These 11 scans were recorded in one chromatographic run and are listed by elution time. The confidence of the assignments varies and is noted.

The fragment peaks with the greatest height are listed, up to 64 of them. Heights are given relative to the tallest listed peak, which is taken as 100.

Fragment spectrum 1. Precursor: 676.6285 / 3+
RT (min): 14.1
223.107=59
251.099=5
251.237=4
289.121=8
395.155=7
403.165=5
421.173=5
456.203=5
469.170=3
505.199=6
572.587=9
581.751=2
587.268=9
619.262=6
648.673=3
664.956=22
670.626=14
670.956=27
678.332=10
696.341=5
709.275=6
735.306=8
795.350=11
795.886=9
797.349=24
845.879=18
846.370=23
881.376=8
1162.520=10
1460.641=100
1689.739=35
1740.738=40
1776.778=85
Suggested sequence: SYSTQGQNSTYDYSN[Deamidated]RR
Est. probability: 0.55
Competing matches: SYSTQ[Deamidated]GQNSTYDYSNRR, 0.15; SYSTQGQN[Deamidated]STYDYSNRR, 0.05
Positional isomers that this scan does not fully resolve.
Peaks accounted for for the first candidate: 223.107 [a2]; 251.099 [b2]; 421.173 [b4-H2O]; 581.751 [y9^2]; 670.626 [prec-H2O^3]; 670.956 [prec-NH3^3]; 678.332 [y5-H2O]; 696.341 [y5]; 735.306 [b7-NH3]; 795.350 [y13^2]; 845.879 [y14^2]; 1162.520 [y9]

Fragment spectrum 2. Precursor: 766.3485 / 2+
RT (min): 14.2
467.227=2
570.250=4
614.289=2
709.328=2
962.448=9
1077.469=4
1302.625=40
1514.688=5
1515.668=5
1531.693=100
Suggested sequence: NDPKDPNHFYER
Est. probability: 0.99
Competing matches: none
Modifications: none
Mass error: -1.8 ppm
Specificity: one end was not made by the enzyme
Peaks accounted for: 467.227 [y3]; 570.250 [b5]; 614.289 [y4]; 709.328 [y11^2]; 962.448 [y7]; 1077.469 [y8]; 1302.625 [y10]; 1531.693 [prec]

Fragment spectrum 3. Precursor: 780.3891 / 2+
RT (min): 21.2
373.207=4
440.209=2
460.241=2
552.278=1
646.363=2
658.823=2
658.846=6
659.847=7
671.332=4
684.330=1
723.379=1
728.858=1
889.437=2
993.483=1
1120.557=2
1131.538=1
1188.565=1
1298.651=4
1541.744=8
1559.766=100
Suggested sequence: NEPVKSYAPNSPEK
Est. probability: 0.90
Competing matches: none
Modifications: none
Mass error: +0.6 ppm
Specificity: one end was not made by the enzyme
Peaks accounted for: 373.207 [y3]; 440.209 [b4]; 460.241 [y4]; 552.278 [y10-NH3^2]; 658.846 [y12^2]; 671.332 [y6]; 889.437 [b8]; 1120.557 [y10]; 1298.651 [y12-H2O]; 1559.766 [prec]

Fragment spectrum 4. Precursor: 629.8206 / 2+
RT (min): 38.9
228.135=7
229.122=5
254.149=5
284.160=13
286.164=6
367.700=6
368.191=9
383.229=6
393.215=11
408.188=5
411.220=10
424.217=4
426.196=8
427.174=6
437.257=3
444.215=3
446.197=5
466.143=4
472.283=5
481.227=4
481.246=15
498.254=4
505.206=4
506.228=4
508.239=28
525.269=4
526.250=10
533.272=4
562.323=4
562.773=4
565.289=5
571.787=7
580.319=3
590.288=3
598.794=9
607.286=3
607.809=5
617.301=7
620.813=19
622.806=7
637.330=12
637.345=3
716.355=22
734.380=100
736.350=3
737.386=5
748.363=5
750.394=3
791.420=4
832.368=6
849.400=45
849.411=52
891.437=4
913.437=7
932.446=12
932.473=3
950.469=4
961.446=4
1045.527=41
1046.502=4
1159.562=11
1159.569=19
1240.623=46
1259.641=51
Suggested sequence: VNLT[Dehydrated]DPGVNGYK
Est. probability: 0.80
Competing matches: none
Peaks accounted for: 228.135 [internal-NL]; 254.149 [internal-PGV]; 367.700 [y7^2]; 368.191 [internal-PGVN]; 393.215 [b4-NH3]; 426.196 [internal-NLT[Dehydrated]D]; 481.246 [y4]; 508.239 [b5-NH3]; 525.269 [b5]; 571.787 [y11-NH3^2]; 580.319 [y5]; 620.813 [prec-H2O^2]; 637.330 [y6]; 734.380 [y7]; 832.368 [y8-NH3]; 849.411 [y8]; 932.446 [y9]; 1045.527 [y10]; 1159.569 [y11]

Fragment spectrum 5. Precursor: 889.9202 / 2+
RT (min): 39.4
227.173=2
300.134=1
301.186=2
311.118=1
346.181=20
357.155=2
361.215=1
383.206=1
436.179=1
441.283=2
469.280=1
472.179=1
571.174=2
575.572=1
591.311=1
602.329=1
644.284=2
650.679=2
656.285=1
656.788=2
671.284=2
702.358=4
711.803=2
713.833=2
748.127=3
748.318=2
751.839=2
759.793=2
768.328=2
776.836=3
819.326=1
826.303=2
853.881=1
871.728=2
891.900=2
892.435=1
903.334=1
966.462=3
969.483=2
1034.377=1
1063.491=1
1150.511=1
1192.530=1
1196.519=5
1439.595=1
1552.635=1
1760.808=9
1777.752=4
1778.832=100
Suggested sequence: LIGGQNN[Deamidated]DTYNIENGR
Est. probability: 0.80
Competing matches: none
Peaks accounted for: 227.173 [b2]; 346.181 [y3]; 441.283 [a5]; 469.280 [b5]; 702.358 [y6]; 748.318 [y13^2]; 768.328 [y14-NH3^2]; 776.836 [y14^2]; 966.462 [y8]; 1063.491 [y9-H2O]; 1196.519 [y10]; 1552.635 [y14]; 1778.832 [prec]

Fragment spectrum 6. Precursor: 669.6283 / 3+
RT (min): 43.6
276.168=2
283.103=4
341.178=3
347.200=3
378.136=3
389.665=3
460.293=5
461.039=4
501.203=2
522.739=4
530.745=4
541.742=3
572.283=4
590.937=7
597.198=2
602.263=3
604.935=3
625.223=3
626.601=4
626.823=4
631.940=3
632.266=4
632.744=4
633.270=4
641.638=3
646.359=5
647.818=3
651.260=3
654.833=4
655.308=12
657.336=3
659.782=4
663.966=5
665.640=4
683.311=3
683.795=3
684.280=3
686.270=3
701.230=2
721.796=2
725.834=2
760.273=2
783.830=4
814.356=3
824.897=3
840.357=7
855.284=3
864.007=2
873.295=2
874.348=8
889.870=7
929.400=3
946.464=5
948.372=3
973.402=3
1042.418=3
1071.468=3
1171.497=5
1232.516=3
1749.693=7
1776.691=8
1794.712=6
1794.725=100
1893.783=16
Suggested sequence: no reliable match

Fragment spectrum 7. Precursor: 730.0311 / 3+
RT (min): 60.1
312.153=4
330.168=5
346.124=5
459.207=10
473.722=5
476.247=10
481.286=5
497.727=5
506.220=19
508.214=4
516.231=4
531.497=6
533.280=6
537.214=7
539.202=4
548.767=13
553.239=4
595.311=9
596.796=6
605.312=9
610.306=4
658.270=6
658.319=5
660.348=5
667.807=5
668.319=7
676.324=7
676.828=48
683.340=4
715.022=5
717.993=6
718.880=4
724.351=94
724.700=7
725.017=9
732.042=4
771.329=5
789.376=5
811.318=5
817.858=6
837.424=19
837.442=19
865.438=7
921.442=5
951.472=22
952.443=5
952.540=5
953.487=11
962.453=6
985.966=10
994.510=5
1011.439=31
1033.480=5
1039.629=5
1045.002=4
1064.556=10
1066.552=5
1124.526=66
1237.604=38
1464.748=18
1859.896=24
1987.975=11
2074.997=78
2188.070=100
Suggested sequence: ISEEGTHQELINLEN[Deamidated]GIYK
Est. probability: 0.90
Competing matches: none
Modifications: deamidation on N15
Mass error: +0.9 ppm
Peaks accounted for: 312.153 [b3-H2O]; 330.168 [b3]; 346.124 [internal-SEE]; 459.207 [b4]; 476.247 [y8^2]; 506.220 [b9^2]; 516.231 [b5]; 595.311 [y5]; 610.306 [b11-H2O^2]; 667.807 [b12-NH3^2]; 676.324 [b12^2]; 724.351 [y6]; 837.442 [y7]; 865.438 [y15^2]; 921.442 [y16-NH3^2]; 951.472 [y8]; 985.966 [y17-NH3^2]; 1011.439 [b9]; 1064.556 [y9]; 1124.526 [b10]; 1237.604 [b11]; 1464.748 [b13]; 1987.975 [y17]; 2074.997 [y18]; 2188.070 [prec]

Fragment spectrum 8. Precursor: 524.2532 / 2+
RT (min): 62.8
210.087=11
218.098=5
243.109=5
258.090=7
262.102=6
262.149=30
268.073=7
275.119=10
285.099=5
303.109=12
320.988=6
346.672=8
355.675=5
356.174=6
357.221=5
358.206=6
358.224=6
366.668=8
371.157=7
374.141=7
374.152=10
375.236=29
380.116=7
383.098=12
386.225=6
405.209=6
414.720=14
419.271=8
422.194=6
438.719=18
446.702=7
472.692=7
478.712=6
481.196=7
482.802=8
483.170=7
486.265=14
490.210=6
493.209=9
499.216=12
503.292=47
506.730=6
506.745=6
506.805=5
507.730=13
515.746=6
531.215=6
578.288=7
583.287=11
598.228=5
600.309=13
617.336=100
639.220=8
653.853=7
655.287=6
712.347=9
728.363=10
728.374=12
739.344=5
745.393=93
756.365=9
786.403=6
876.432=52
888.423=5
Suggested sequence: GNMQNQISR
Est. probability: 0.99
Competing matches: none
Modifications: none
Mass error: -0.8 ppm
Source protein: Porin (SAMN05444388_101124, A0A1M5FVJ1)
Protein's organism: Flavobacterium johnsoniae
Specificity: one end was not made by the enzyme
Peaks accounted for: 243.109 [internal-QN]; 262.149 [y2]; 275.119 [a3]; 285.099 [b3-H2O]; 303.109 [b3]; 357.221 [y3-H2O]; 358.206 [y3-NH3]; 375.236 [y3]; 438.719 [y7^2]; 486.265 [y4-NH3]; 503.292 [y4]; 515.746 [prec-NH3^2]; 600.309 [y5-NH3]; 617.336 [y5]; 728.363 [y6-NH3]; 745.393 [y6]; 876.432 [y7]

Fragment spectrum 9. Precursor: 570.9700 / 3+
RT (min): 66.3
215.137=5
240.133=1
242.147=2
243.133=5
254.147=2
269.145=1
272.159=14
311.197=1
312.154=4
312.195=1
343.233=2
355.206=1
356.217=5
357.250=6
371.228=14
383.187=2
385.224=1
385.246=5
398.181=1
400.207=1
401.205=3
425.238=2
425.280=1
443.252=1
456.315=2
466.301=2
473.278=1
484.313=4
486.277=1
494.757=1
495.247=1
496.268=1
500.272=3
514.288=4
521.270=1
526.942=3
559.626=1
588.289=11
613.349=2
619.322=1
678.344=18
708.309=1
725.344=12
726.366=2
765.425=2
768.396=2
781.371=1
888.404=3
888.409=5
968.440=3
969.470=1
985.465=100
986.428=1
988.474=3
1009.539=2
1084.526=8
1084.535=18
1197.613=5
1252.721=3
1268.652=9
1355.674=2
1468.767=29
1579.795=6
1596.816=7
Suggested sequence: IQ[Deamidated]ISALVPYHFHER
Est. probability: 0.95
Competing matches: none
Modifications: deamidation on Q2
Mass error: -0.4 ppm
Peaks accounted for: 215.137 [a2]; 243.133 [b2]; 272.159 [internal-ISA]; 356.217 [b3]; 371.228 [internal-SALV]; 385.246 [internal-ISAL]; 398.181 [internal-PYH]; 401.205 [internal-Q[Deamidated]ISA]; 425.238 [b4-H2O]; 443.252 [b4]; 473.278 [internal-LVPY]; 514.288 [b5]; 588.289 [y4]; 678.344 [y11^2]; 725.344 [y5]; 726.366 [y12-NH3^2]; 888.409 [y6]; 968.440 [y7-NH3]; 985.465 [y7]; 1084.535 [y8]; 1197.613 [y9]; 1268.652 [y10]; 1355.674 [y11]; 1468.767 [y12]; 1579.795 [y13-H2O]

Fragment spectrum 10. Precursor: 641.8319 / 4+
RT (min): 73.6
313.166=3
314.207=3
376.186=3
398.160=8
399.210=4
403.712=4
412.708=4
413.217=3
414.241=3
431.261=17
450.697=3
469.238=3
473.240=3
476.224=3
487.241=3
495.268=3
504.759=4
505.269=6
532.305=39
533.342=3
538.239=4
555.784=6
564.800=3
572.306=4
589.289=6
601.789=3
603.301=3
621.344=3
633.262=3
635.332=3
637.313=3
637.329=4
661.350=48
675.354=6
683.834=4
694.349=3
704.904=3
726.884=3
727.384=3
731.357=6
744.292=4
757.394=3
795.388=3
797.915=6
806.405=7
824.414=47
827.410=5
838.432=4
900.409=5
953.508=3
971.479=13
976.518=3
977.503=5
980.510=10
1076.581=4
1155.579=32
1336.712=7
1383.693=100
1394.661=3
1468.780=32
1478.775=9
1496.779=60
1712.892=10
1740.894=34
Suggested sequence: IGLKDENTHFLDLPFYETGQVK
Est. probability: 0.90
Competing matches: none
Modifications: none
Mass error: +1.0 ppm
Source protein: Glucosamine-6-phosphate deaminase (nagB, A0A1M5IBR7)
Protein's organism: Flavobacterium johnsoniae
Specificity: one end was not made by the enzyme
Peaks accounted for: 376.186 [internal-FLD]; 403.712 [y7-H2O^2]; 412.708 [y7^2]; 414.241 [y4-NH3]; 431.261 [y4]; 473.240 [internal-DLPF]; 504.759 [b9^2]; 532.305 [y5]; 635.332 [b16^3]; 637.329 [prec-H2O^4]; 661.350 [y6]; 683.834 [b12-NH3^2]; 806.405 [y7-H2O]; 824.414 [y7]; 838.432 [y14-H2O^2]; 971.479 [y8]; 1155.579 [b10]; 1383.693 [b12]; 1468.780 [a13]; 1478.775 [b13-H2O]; 1496.779 [b13]; 1712.892 [a15]; 1740.894 [b15]

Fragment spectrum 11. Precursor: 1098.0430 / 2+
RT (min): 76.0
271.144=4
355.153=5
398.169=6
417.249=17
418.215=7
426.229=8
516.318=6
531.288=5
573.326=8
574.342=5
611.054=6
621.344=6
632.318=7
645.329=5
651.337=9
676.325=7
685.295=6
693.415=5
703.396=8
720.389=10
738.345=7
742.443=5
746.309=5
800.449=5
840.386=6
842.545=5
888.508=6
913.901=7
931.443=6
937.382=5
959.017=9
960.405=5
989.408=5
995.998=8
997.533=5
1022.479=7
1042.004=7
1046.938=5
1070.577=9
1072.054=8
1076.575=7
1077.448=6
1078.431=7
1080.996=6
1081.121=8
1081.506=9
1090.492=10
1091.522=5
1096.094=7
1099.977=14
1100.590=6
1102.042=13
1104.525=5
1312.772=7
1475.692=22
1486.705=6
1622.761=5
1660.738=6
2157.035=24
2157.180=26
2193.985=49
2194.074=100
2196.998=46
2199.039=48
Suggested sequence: GFVIVGFPAN[Deamidated]NFASQEPGTNK
Est. probability: 0.40
Competing matches: GFVIVGFPANN[Deamidated]FASQEPGTNK, 0.35
Positional isomers that this scan does not fully resolve.
Peaks accounted for for the first candidate: 417.249 [b4]; 516.318 [b5]; 645.329 [y6]; 738.345 [y14^2]; 840.386 [y16^2]; 888.508 [b9]; 931.443 [y9]; 995.998 [y19^2]; 1475.692 [y14]; 1622.761 [y15]

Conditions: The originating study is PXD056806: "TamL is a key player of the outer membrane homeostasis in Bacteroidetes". Species of origin: Flavobacterium johnsoniae. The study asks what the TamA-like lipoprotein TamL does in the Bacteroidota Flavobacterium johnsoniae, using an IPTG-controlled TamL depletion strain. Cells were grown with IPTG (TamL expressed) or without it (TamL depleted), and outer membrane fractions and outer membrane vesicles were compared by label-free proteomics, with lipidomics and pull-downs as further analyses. Sample details: medium: CYE medium. The proteins were cleaved with trypsin. Acquired on timsTOF Pro.